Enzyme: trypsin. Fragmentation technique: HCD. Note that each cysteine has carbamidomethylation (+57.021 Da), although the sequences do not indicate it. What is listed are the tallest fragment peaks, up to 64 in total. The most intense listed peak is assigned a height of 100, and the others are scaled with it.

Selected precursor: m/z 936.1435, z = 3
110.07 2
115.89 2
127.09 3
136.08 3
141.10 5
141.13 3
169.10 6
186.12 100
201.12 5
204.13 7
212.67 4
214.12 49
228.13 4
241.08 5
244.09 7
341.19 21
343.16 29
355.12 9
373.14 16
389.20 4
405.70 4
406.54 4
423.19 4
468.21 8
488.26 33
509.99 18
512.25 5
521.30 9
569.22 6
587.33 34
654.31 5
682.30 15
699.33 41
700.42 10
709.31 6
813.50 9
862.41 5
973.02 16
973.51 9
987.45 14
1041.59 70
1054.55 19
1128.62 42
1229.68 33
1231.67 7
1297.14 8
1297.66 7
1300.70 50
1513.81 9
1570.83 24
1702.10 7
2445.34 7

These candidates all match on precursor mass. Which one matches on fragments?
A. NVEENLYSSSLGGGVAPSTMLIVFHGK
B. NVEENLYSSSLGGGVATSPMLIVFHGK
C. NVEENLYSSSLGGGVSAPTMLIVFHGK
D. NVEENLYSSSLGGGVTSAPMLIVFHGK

B, sequence NVEENLYSSSLGGGVATSPMLIVFHGK. Matched ions (b and y): 17 for A, 20 for B, 16 for C and 18 for D.

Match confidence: 99%
Ions assigned:
| m/z | ion |
|---|---|
| 186.12 | a2 |
| 1041.59 | y9 |
| 1300.70 | y12 |
| 214.12 | b2 |
| 1128.62 | y10 |
| 699.33 | b6 |
| 587.33 | y5 |
| 488.26 | y4 |
| 1229.68 | y11 |
| 343.16 | b3 |
| 1570.83 | y16 |
| 341.19 | y3 |
| 1054.55 | y21++ |
| 373.14 | EEN internal |
| 973.02 | y20++ |
| 682.30 | b6-NH3 |
| 700.42 | y6 |
| 521.30 | y9++ |
| 813.50 | y7 |
| 355.12 | EEN-H2O internal |
| 1513.81 | y15 |
| 1297.14 | y25++ |
| 244.09 | EN internal |
| 204.13 | y2 |
| 569.22 | b5-NH3 |
| 862.41 | b7 |
| 201.12 | SL internal |
| 228.13 | NL internal |
| 136.08 | immonium Y |
| 110.07 | immonium H |